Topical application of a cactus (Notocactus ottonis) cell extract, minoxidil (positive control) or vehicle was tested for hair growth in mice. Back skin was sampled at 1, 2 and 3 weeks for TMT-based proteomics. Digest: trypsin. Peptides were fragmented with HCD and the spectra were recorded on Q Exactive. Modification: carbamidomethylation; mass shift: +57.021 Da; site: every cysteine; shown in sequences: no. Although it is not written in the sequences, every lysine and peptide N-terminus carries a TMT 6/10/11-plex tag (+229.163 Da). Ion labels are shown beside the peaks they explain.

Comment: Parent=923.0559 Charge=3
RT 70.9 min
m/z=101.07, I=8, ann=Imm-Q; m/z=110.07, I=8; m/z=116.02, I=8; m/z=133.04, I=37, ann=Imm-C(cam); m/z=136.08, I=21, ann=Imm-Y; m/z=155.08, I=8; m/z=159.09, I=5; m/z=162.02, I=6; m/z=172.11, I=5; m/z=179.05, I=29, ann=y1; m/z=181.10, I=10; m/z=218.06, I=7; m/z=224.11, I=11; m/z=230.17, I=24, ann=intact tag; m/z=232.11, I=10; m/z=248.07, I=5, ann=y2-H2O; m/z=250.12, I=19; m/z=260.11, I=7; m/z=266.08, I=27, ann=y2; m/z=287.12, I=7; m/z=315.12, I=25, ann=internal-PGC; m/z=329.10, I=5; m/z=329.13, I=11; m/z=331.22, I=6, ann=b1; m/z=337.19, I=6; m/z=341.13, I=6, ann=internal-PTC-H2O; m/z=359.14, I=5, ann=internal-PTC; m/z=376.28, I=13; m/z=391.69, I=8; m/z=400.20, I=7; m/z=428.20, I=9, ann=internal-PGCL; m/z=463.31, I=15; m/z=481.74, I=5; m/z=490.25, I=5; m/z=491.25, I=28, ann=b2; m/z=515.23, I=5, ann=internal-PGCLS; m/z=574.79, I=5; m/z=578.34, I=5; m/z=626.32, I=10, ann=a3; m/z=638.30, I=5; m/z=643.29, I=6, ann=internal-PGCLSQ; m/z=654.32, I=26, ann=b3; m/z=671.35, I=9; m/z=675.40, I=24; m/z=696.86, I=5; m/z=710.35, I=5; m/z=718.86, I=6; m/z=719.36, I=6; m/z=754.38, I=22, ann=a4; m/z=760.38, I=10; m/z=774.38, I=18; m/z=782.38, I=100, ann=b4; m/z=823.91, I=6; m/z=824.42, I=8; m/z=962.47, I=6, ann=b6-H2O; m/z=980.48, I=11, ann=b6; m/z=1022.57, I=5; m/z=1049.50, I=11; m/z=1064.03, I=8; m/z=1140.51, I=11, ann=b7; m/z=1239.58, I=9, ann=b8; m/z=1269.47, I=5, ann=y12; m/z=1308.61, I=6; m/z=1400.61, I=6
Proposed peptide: TCYQPTCVCVPGCLSQGCGSSC - fairly high, 90%
Calculated mass: 2766.1201 Da
Mass error: +9.3 ppm
Precursor neutral mass: 2766.146 Da
Termini: one end was not made by the enzyme
Residues the ladder does not order: P5-T6, C9-V10, P11-S20